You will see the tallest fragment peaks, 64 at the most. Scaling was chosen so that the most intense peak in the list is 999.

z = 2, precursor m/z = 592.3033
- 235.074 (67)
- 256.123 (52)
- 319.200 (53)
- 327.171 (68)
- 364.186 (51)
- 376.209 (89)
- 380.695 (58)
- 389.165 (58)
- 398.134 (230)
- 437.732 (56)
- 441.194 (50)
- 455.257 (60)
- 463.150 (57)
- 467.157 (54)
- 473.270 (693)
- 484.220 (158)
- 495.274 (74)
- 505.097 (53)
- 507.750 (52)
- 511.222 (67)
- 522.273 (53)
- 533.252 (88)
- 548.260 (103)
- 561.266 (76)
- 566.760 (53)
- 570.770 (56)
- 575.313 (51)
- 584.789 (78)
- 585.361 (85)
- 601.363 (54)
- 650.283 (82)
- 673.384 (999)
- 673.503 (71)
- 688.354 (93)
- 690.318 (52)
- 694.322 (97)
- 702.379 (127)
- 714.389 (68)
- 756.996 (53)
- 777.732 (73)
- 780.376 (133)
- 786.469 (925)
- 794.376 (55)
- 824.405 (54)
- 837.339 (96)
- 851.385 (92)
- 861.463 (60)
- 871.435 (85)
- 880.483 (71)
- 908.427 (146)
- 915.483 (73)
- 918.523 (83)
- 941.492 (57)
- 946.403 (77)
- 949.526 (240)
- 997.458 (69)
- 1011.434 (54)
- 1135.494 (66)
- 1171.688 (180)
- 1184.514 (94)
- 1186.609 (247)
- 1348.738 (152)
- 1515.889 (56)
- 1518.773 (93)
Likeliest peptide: M(+31.99)AYLSIPGTAK - 90%
Modifications: dioxidation on M1; Chemical formula: C52H86N12O17S; Share of listed intensity explained: 44%; Cleavages seen: 5 of 10; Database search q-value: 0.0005; Observed mass: 1182.592 Da; Order not fixed by the main ion series: M1-A2, S5-I6, P7-G8, T9-K11
Fragment matches: 235.074: b2, 319.200: y3, 364.186: int YLS, 398.134: b3, 455.257: y5-18, 473.270: y5, 511.222: b4, 673.384: y7, 786.469: y8, 949.526: y9

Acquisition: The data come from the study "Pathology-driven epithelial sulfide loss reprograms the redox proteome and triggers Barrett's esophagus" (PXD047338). The specimen is from Homo sapiens. Experimental condition: material: esophageal biopsy. Cleaved with trypsin. Instrument used: timsTOF Pro 2.